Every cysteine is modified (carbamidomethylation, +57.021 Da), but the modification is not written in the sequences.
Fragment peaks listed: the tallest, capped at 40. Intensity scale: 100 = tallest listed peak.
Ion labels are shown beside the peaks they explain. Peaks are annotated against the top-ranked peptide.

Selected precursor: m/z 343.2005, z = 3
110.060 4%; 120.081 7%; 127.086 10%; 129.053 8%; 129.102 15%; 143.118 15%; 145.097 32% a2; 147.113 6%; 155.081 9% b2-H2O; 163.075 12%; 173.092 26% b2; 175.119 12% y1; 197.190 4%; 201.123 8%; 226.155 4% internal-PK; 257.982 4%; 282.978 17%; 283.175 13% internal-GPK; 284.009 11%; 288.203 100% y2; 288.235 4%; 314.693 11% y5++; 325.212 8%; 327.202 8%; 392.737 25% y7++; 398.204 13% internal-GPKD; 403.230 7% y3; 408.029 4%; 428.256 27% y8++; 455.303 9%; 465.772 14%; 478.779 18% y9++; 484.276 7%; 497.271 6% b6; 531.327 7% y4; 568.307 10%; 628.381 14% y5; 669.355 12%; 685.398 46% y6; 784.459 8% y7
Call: ATAVGPKDLR, confident
Modified residues: none; Theoretical neutral mass: 1026.5822 Da; Precursor error: -2.5 ppm; Matched intensity: 66%; Bonds covered: 9 of 9; Protein: Amyloid beta precursor protein binding family B member 1 (APBB1, O00213); Residues: 42-51; Taxon: Homo sapiens; Measured neutral mass: 1026.580 Da; Order not shown by the fragments: none

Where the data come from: The sample was taken from Homo sapiens. The fragmentation method was HCD.